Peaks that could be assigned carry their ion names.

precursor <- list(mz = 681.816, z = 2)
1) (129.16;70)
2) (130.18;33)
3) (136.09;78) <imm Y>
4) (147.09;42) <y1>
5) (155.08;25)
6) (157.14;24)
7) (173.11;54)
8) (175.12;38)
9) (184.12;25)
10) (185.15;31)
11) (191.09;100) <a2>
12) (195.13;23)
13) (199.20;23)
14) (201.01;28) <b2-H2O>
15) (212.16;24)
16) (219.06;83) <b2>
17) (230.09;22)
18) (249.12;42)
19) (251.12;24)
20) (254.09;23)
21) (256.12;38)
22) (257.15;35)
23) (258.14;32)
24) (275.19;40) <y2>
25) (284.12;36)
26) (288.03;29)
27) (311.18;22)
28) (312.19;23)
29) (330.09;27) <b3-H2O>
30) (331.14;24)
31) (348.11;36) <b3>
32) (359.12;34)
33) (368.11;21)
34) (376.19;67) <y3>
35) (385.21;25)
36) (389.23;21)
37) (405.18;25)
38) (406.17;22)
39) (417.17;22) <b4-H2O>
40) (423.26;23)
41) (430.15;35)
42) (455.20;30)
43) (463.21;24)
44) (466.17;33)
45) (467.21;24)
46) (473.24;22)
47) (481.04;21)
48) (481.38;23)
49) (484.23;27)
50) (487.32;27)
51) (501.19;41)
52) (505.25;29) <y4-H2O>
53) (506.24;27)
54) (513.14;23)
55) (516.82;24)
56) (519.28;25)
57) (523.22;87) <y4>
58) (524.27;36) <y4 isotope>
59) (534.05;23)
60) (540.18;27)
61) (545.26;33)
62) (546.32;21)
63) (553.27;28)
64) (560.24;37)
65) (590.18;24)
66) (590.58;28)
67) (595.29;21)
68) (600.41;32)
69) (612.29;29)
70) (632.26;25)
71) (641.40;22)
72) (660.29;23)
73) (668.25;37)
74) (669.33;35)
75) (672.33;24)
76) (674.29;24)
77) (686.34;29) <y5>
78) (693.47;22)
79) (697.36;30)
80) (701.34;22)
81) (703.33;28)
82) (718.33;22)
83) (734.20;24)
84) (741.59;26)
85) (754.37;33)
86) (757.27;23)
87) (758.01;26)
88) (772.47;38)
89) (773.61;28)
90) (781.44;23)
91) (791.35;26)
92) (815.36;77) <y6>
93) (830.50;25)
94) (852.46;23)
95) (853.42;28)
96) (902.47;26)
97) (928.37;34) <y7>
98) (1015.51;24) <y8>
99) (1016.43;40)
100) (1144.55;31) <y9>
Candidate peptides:
#1 M[+15.9949]AESLEYFTQK 0.99
Modified residues: oxidation on M1 | Molecular formula: C60H91N13O21S | Bond coverage: 9 of 10 | Taxon: Trichodesmium erythraeum

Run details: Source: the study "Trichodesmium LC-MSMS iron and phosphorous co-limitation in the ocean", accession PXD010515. Organism: Trichodesmium erythraeum IMS101. Protease: trypsin. MS/MS acquired on Orbitrap Fusion. Expect fragment mass errors of up to 0.5 m/z.